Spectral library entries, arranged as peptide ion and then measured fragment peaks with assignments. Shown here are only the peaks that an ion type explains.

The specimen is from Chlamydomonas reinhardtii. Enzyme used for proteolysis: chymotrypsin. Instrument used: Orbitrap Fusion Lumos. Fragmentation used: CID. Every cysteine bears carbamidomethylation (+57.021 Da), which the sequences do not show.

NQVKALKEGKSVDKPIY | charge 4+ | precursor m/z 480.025
1) 182.0810; 10 = y1
2) 226.0820; 5 = b2-NH3
3) 243.1085; 9 = b2
4) 421.9027; 4 = y11(3+)
5) 447.2624; 7 = b8-H2O(2+)
6) 454.2625; 4 = internal DKPI
7) 483.2761; 7 = y13(3+)
8) 503.7816; 7 = y9(2+)
9) 520.3106; 4 = y4
10) 524.2823; 3 = b5-NH3
11) 525.9745; 9 = y14(3+)
12) 540.3149; 4 = b10-NH3(2+)
13) 548.8272; 21 = b10(2+)
14) 558.9974; 82 = y15(3+)
15) 559.3322; 100 = y15(3+)+i
16) 568.3008; 15 = y10(2+)
17) 579.3398; 46 = b16(3+)
18) 579.6741; 57 = b16(3+)+i
19) 601.6832; 10 = y16(3+)
20) 602.0174; 15 = y16(3+)+i
21) 632.3505; 7 = y11(2+)
22) 635.3397; 15 = y5
23) 724.4090; 6 = y13(2+)
24) 821.4404; 4 = y7
Match confidence: 99%